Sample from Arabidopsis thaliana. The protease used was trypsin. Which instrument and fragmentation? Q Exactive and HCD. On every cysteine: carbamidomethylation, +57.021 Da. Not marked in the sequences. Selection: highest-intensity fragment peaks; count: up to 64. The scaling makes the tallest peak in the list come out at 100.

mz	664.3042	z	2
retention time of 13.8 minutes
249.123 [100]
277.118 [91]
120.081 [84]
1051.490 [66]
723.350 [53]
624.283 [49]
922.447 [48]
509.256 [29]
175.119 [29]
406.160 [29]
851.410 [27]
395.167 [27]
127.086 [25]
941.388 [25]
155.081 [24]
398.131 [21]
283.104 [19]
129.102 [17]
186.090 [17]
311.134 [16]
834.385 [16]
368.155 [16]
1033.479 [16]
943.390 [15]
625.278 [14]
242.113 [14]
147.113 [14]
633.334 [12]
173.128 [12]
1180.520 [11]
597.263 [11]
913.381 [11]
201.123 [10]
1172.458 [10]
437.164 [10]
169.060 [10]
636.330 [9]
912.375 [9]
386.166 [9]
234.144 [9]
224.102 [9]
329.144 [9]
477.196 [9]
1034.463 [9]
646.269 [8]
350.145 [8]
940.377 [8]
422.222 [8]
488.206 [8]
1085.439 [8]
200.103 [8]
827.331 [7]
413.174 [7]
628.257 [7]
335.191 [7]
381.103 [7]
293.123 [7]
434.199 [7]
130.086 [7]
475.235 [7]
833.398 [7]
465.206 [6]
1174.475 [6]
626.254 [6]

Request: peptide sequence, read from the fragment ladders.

The neutral mass is 1326.594 Da for the 2+ precursor at m/z 664.3042.

Beginning at water plus a proton (19.018), read the y ions from the C-terminus:
y1 147.113: +128.095 = K
y2 234.144: +87.031 = S
y3 335.191: +101.047 = T
y4 422.222: +87.031 = S
y5 509.256: +87.034 = S
y6 624.283: +115.027 = D
y7 723.350: +99.067 = V
y8 851.410: +128.060 = Q
y9 922.447: +71.037 = A
y10 1051.490: +129.043 = E
y11 1180.520: +129.030 = E
What is left from the last y ion to MH+: 147.08 = F

b fragments, read from the N-terminus, starting with one proton (1.007):
b2 277.118: +276.111 = a gap that could be E + F
b3 406.160: +129.042 = E
b4 477.196: +71.036 = A

FEEAQVDSSTSK is the matched peptide, and its calculated mass is 1326.594 Da.

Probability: 0.99
Labelled peaks:
- 120.081: imm(F)
- 129.102: y1-H2O
- 130.086: y1-NH3
- 147.113: y1
- 200.103: internal AQ
- 234.144: y2
- 249.123: a2
- 277.118: b2
- 311.134: internal EAQ-H2O
- 329.144: internal EAQ
- 335.191: y3
- 406.160: b3
- 422.222: y4
- 477.196: b4
- 509.256: y5
- 624.283: y6
- 723.350: y7
- 833.398: y8-H2O
- 834.385: y8-NH3
- 851.410: y8
- 922.447: y9
- 1033.479: y10-H2O
- 1034.463: y10-NH3
- 1051.490: y10
- 1180.520: y11